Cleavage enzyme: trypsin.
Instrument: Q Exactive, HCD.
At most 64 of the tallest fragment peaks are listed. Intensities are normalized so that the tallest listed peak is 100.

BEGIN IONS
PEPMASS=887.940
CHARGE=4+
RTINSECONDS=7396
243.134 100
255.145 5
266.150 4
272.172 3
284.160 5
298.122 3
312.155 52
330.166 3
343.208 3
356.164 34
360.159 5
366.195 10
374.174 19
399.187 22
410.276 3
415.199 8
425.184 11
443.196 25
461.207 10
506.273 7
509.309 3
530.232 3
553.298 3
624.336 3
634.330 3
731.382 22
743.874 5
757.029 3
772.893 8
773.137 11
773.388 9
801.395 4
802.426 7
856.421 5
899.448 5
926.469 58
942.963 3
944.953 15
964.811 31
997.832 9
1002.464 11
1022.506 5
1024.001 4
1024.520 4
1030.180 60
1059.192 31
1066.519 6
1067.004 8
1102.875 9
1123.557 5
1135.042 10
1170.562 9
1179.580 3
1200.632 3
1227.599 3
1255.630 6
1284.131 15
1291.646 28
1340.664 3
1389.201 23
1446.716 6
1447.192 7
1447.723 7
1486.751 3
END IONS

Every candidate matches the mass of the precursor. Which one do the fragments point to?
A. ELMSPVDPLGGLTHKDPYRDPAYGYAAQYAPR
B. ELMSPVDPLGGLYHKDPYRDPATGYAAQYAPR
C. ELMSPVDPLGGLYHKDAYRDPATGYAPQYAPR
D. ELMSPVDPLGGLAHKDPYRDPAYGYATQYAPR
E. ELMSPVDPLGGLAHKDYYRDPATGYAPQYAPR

The answer is ELMSPVDPLGGLAHKDYYRDPATGYAPQYAPR, option E. Looking at matched b and y ions, we get 21 for A, 20 for B, 26 for C, 25 for D and 31 for E.

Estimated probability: 0.99
Annotated peaks: {"272.172": "y2", "343.208": "y3", "506.273": "y4", "634.330": "y5", "731.382": "y6", "366.195": "y6++", "802.426": "y7", "1022.506": "y9", "1123.557": "y10", "1291.646": "y12", "944.953": "y16++", "1002.464": "y17++", "1066.519": "y18++", "1135.042": "y19++", "757.029": "y19+++", "1170.562": "y20++", "1255.630": "y22++", "1284.131": "y23++", "856.421": "y23+++", "1340.664": "y24++", "1389.201": "y25++", "926.469": "y25+++", "1446.716": "y26++", "964.811": "y26+++", "997.832": "y27+++", "1030.180": "y28+++", "1059.192": "y29+++", "1102.875": "y30+++", "243.134": "b2", "374.174": "b3", "461.207": "b4", "255.145": "y2-NH3", "772.893": "y14-H2O++", "356.164": "b3-H2O", "443.196": "b4-H2O", "266.150": "internal-SPV-H2O", "284.160": "internal-SPV", "312.155": "internal-PVD", "399.187": "internal-SPVD", "415.199": "internal-MSPV", "509.309": "internal-PLGGLA", "773.388": "y14-H2O++ M+1"}